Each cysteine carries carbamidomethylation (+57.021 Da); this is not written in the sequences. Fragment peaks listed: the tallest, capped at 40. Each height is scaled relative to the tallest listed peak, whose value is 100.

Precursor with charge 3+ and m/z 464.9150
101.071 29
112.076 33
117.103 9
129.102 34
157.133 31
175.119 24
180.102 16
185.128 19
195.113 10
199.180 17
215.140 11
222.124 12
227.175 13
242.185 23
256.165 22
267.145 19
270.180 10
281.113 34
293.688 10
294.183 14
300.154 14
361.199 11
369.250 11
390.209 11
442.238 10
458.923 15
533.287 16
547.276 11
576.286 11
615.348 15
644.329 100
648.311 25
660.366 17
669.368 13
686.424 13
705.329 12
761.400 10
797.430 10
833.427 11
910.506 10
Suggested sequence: IM(+15.99)SVIKEWGTGR
Confidence: 90%
Alternatives: none in contention
Modified residues: oxidation on M2 | Elemental formula: C61H101N17O18S | Error: +0.0 ppm | Cleavages seen: 5 of 11 | From protein: Sarcoplasmic/endoplasmic reticulum calcium ATPase 1 (Atp2a1, Q8R429) | Location: 545-556 | Measured neutral mass: 1391.723 Da | Order taken from the database: I1-I5, G9-G11
Fragment assignments: y1 175.12 | y6 705.33 | y5 576.29 | y7 833.43 | y4 390.21

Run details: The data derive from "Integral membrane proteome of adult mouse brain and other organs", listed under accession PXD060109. Sample species: Mus musculus. The sample: genotype: wild type; material: skeletal muscle; extract: integral membrane fraction (carbonate-extracted); time: adult. The peptides come from proteins digested with trypsin.